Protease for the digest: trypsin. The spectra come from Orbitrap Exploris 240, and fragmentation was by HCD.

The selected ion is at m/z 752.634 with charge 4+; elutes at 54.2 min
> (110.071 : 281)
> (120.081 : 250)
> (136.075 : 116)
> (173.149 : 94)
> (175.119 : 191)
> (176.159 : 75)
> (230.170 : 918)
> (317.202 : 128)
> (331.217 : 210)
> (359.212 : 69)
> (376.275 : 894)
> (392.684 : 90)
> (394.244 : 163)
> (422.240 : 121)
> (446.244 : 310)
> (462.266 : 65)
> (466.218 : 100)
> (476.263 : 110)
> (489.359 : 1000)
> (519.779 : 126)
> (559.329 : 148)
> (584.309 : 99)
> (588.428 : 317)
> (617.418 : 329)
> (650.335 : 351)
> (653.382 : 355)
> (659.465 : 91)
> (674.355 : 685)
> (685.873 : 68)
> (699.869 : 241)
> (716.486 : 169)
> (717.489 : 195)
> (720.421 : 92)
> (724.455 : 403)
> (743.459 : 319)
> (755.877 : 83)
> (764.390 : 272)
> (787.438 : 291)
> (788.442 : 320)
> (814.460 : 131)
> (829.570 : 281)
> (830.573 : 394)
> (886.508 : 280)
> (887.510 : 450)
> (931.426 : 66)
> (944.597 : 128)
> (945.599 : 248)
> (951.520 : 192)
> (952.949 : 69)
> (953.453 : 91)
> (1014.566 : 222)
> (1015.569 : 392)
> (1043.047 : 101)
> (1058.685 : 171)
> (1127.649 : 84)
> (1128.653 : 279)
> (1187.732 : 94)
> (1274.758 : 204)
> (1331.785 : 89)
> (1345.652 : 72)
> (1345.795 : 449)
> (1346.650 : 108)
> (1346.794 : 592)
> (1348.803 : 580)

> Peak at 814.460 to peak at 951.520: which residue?
They sit 137.060 apart, and that matches histidine (H) (residue mass 137.059).

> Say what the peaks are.
376.275 y1 +K[TMT6plex], 489.359 y2 +L, 588.428 y3 +V, 659.465 y4 +A, 317.202 b1 +[TMT6plex]-S, 814.460 b6, 951.520 b7 +H, 476.263 b7^2, 519.779 b8^2 +S, 650.335 b10^2 +FN, 699.869 b11^2 +V, 764.390 b12^2 +E, 952.949 b15^2 +FDD, 584.309 b9-H2O^2, 755.877 b12-NH3^2, 110.071 H immonium, 120.081 F immonium, 230.170 whole tag, 953.453 b15^2 isotope

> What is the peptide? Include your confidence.
[TMT6plex]-SIVNNGHSFNVEFDDSQDNAVLK[TMT6plex] (99%)
Looks chimeric with: [TMT6plex]-SEIDLVQIK[TMT6plex] (2+), giving 446.244 b2, 559.329 b3, 617.418 y3, 674.355 b4, 716.486 y4, 787.438 b5, 829.570 y5, 886.508 b6, 944.597 y6, 1014.566 b7, 1127.649 b8